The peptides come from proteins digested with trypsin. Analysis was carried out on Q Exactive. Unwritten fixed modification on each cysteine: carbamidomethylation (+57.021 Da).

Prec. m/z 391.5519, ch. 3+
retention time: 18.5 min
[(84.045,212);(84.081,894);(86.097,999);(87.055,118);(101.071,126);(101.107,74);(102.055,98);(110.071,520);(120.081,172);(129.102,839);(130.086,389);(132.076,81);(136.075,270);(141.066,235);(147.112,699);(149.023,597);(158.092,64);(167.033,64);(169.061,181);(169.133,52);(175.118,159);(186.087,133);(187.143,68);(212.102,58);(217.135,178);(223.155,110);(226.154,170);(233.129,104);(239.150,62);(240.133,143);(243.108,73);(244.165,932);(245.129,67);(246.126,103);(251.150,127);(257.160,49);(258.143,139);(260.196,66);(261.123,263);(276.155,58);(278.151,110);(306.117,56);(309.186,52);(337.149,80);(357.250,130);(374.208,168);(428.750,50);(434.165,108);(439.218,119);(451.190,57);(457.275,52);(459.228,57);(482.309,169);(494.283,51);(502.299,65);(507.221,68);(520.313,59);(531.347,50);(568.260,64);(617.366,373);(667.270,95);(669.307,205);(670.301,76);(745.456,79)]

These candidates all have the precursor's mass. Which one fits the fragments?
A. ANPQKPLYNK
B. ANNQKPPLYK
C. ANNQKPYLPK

Select C (ANNQKPYLPK). b and y ion matches: 3 for A, 7 for B and 9 for C.

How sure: 99%
Ion assignments: 147.112 (y1) | 244.165 (y2) | 357.250 (y3) | 520.313 (y4) | 617.366 (y5) | 309.186 (y5(2+)) | 745.456 (y6) | 494.283 (y8(2+)) | 186.087 (b2) | 129.102 (y1-18) | 130.086 (y1-17) | 226.154 (y2-18) | 502.299 (y4-18) | 428.750 (y7-17(2+)) | 169.061 (b2-17) | 158.092 (a2) | 374.208 (internal PYL) | 84.045 (imm(Q-17)) | 84.081 (imm(K-17)) | 86.097 (imm(L/I)) | 87.055 (imm(N)) | 101.071 (imm(Q)) | 101.107 (imm(K)) | 136.075 (imm(Y))